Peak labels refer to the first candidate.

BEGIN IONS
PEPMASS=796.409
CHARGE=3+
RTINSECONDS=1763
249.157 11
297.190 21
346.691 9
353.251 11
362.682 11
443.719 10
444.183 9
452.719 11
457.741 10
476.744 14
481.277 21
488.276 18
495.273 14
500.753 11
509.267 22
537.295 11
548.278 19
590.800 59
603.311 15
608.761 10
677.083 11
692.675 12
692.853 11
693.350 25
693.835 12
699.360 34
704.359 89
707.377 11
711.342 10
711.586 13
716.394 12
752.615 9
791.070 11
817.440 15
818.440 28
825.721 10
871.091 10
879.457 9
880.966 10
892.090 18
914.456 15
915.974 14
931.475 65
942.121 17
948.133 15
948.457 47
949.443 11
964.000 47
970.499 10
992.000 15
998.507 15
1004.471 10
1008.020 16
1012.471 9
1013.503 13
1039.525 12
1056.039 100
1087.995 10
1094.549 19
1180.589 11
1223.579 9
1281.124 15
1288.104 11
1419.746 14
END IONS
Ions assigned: 488.276: y5+, 603.311: y6+ +D, 716.394: y7+ +L, 817.440: y8+ +T, 931.475: y9+ +N, 1094.549: y10+ +Y, 964.000: y18++, 1056.039: y20++ +PS, 704.359: y20+++, 1180.589: b11+, 590.800: b11++, 699.360: y7-NH3+, 914.456: y9-NH3+, 457.741: y9-NH3++, 476.744: b9-NH3++, 998.507: b18-NH3++, 249.157: a2+, 297.190: internal PAK, 481.277: internal PSPAK, 509.267: internal PAKPD
Rank 1: YLPSPAKPDPNLYNTLDLNGGK [90%]
Mods: none | Molecular formula: C108H167N27O34 | Intensity explained: 51% | Cleavages seen: 9 of 21 | Source protein: Band 3 anion transport protein (Slc4a1, P04919) | Residues: 360-381 | Taxon: Mus musculus | Precursor neutral mass: 2386.205 Da

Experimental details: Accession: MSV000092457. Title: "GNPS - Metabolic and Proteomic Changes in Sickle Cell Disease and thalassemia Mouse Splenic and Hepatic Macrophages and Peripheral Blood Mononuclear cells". The origin of the sample is Mus musculus. Recorded for this sample: material: spleen macrophages; health: beta-thalassemia; genotype: Hbbth3/+ (heterozygous beta1/beta2 globin deletion). Digestion enzyme: trypsin. Run on timsTOF Pro 2.